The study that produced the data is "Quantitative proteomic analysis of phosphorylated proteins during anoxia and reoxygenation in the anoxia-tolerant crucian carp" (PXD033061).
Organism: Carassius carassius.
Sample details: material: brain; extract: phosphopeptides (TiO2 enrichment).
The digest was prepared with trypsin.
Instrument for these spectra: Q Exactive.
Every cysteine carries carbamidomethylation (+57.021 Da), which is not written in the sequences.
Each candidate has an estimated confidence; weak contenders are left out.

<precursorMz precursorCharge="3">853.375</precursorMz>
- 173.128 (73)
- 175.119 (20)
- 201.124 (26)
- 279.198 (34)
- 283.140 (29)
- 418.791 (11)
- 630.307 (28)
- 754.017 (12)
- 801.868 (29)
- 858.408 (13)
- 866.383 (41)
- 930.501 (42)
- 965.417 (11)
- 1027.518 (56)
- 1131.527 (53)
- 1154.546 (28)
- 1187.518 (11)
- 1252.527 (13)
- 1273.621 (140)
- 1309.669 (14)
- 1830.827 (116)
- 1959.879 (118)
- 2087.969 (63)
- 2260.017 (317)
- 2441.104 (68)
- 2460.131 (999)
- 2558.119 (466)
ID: TVGDKEVEMES[+79.9663]PMDEEDLIRR
Certainty: very high, 99%
PTMs: phosphorylation on S11
Theoretical neutral mass: 2557.1077 Da
Cleavages seen: 6 of 20
Residues the ladder does not order: T1-V2, G3-E6, V7-S11, P12-D14, E15-D17, L18-R20
Fragment matches: 173.128: a2; 175.119: y1; 201.124: b2; 279.198: y4++; 630.307: b6; 801.868: y13-H3PO4++; 866.383: y14-H3PO4++; 930.501: y7; 1027.518: y8-H2O; 1187.518: b11-H3PO4; 1273.621: y10; 1830.827: y15-H3PO4; 1959.879: y16-H3PO4; 2087.969: y17-H3PO4; 2260.017: y19-H3PO4; 2558.119: precursor